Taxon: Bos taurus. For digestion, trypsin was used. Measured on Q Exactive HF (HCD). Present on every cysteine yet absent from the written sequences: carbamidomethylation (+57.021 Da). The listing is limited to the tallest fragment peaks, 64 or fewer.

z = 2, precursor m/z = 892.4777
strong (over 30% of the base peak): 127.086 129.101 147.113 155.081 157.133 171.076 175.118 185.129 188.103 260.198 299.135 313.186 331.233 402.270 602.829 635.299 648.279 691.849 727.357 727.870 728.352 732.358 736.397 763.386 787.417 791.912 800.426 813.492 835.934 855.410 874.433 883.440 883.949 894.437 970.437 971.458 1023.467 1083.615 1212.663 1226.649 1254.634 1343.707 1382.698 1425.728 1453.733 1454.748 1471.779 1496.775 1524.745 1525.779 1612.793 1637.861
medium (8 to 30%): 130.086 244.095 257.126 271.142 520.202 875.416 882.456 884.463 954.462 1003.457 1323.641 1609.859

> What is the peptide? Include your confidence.
LAQQMENRPSVQAALK (confident, 99%)

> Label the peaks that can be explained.
- y1-18, 129.101
- y1-17, 130.086
- y1, 147.113
- a2, 157.133
- b2, 185.129
- int(EN), 244.095
- int(QQ), 257.126
- y2, 260.198
- int(QAA), 271.142
- b3, 313.186
- y3, 331.233
- y4, 402.270
- b12^2, 691.849
- b13^2, 727.357
- y13-17^2, 727.870
- y13^2, 736.397
- y14-17^2, 791.912
- y14^2, 800.426
- y8, 813.492
- y15^2, 835.934
- prec-17^2, 883.949
- b8-17, 954.462
- b8, 971.458
- y10, 1083.615
- y11, 1212.663
- b11, 1254.634
- y12, 1343.707
- b12, 1382.698
- a13, 1425.728
- b13, 1453.733
- y13-17, 1454.748
- y13, 1471.779
- a14, 1496.775
- b14, 1524.745
- a15, 1609.859
- b15, 1637.861

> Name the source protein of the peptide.
Chromatin target of PRMT1 protein (CHTOP, Q3SYW9), residues 55 to 70.